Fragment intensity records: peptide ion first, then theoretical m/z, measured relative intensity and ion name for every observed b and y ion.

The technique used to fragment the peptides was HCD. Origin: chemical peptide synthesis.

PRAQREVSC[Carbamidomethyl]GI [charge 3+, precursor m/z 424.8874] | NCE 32
132.102 309 y1
189.123 190 y2
254.161 48 b2
305.183 59 b5++
349.154 24 y3
369.704 250 b6++
419.238 155 b7++
453.257 24 b4
462.754 380 b8++
542.769 262 b9++
571.280 999 b10++

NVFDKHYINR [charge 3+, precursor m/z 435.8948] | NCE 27
175.119 220 y1
214.119 80 b2
289.162 50 y2
351.688 170 y5++
402.246 170 y3
415.735 190 y6++
473.249 220 y7++
546.783 999 y8++
565.309 270 y4
596.317 130 y9++
702.368 280 y5
830.463 40 y6
945.490 30 y7

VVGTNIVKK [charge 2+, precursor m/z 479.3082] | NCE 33
147.113 110 y1
199.144 200 b2
256.166 20 b3
275.208 230 y2
351.729 10 y6++
374.276 110 y3
380.240 60 y7++
429.774 140 y8++
487.360 30 y4
584.340 40 b6
601.403 60 y5
702.451 60 y6
759.472 999 y7
858.541 220 y8

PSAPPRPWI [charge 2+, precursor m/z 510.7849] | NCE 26
132.102 60 y1
185.092 260 b2
256.129 250 b3
353.182 50 b4
383.224 350 y6++
415.234 30 y3
418.742 40 y7++
445.238 70 b8++
606.336 30 b6
668.388 180 y5
765.441 999 y6
836.478 440 y7
923.510 470 y8

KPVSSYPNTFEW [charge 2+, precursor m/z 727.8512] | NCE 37
205.097 549 y1
226.155 100 b2
325.223 210 b3
334.140 40 y2
412.255 110 b4
487.751 50 b9++
499.287 120 b5
662.351 999 b6
759.404 60 b7
873.446 230 b8
974.494 310 b9
1121.563 80 b10
1250.605 50 b11

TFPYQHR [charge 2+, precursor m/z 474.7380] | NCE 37
175.119 290 y1
249.123 50 b2
302.154 30 y4++
312.178 120 y2
350.680 270 y5++
424.214 10 y6++
440.236 330 y3
603.300 549 y4
700.353 999 y5